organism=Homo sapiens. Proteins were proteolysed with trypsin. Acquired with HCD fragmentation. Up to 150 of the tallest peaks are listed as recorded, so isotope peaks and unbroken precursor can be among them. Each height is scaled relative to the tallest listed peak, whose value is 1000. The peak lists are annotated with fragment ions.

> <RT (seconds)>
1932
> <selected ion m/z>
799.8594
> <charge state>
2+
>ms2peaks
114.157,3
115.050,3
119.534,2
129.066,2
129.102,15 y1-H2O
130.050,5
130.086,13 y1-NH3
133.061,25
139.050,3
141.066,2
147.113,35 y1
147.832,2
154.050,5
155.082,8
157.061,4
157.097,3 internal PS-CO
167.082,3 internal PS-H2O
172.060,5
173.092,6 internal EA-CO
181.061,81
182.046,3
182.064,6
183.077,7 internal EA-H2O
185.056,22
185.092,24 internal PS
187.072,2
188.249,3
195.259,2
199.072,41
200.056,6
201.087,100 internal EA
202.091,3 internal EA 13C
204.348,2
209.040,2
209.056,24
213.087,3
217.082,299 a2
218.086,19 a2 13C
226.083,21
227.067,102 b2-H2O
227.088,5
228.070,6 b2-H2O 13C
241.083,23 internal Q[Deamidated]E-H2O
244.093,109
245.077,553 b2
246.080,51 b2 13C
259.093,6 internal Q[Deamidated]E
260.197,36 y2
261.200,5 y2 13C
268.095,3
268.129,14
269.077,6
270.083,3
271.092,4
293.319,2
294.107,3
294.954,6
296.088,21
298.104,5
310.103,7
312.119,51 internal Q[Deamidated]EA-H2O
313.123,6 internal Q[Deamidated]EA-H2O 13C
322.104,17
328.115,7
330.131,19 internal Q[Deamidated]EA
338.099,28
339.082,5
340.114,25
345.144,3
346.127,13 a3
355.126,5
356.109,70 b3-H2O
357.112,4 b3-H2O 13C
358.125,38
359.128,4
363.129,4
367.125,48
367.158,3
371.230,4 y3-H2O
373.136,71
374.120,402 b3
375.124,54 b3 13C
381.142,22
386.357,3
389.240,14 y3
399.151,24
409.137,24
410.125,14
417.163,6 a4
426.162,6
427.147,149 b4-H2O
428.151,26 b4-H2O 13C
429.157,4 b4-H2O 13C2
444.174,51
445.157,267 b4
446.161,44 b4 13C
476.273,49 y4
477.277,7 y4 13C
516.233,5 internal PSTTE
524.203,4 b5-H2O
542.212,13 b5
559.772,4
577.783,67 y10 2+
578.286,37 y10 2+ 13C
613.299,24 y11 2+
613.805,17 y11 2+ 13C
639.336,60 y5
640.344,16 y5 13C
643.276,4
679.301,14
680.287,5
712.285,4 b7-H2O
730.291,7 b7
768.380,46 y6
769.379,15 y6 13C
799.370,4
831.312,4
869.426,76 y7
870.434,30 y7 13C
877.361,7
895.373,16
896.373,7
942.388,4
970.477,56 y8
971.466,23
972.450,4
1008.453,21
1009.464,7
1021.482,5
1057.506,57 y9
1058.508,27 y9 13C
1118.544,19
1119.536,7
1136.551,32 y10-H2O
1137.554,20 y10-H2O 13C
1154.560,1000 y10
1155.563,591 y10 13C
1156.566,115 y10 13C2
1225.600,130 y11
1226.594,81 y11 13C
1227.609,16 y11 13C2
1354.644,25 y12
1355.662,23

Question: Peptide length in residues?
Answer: Number of residues: 14.

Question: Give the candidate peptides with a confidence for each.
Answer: DQ[Deamidated]EAPSTTEYSEIK (confidence 0.99)

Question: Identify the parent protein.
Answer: Sialic acid-binding Ig-like lectin 5 (SIGLEC5, O15389), residues 535 to 548; the same sequence is also encoded elsewhere (other genes: 1).